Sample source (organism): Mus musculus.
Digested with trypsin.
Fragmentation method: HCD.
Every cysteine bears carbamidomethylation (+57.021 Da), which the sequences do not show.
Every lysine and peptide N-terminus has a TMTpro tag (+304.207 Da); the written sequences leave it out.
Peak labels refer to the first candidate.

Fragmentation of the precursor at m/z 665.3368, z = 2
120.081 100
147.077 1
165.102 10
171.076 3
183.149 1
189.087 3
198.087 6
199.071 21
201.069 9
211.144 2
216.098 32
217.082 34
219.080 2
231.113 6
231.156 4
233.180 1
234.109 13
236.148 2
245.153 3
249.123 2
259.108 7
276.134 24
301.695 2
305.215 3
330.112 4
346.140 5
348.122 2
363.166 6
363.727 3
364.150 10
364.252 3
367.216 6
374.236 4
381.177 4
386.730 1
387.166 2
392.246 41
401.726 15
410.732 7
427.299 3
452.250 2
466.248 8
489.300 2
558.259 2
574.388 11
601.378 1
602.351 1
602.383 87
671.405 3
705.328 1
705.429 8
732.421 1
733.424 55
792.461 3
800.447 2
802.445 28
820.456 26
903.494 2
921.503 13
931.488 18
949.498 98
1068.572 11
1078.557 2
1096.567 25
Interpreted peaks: 234.109 y2, 381.177 y3, 392.246 b1, 489.300 b2, 602.383 b3, 733.424 b4, 820.456 b5, 949.498 b6, 1096.567 b7, 216.098 y2-H2O, 217.082 y2-NH3, 363.166 y3-H2O, 364.150 y3-NH3, 802.445 b5-H2O, 931.488 b6-H2O, 1078.557 b7-H2O, 364.252 a1, 574.388 a3, 705.429 a4, 792.461 a5, 921.503 a6, 1068.572 a7, 183.149 internal PL-CO, 201.069 internal MS-H2O, 211.144 internal PL, 219.080 internal MS, 276.134 internal FQ, 330.112 internal MSE-H2O, 348.122 internal MSE, 558.259 internal PLMSE, 705.328 internal PLMSEF, 120.081 immonium F, 305.215 tag ion
Plausible peptides:
#1 SPLMSEFQS (0.99)
Modified residues: only the fixed ones
Calculated monoisotopic mass: 1328.6607 Da
Precursor error: -1.2 ppm
Explained intensity: 83%
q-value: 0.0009
Source protein: Cullin-associated NEDD8-dissociated protein 1 (Cand1, Q6ZQ38)
Position in protein: 1192-1200
Precursor neutral mass: 1328.659 Da
Peptide ends: one end was not made by the enzyme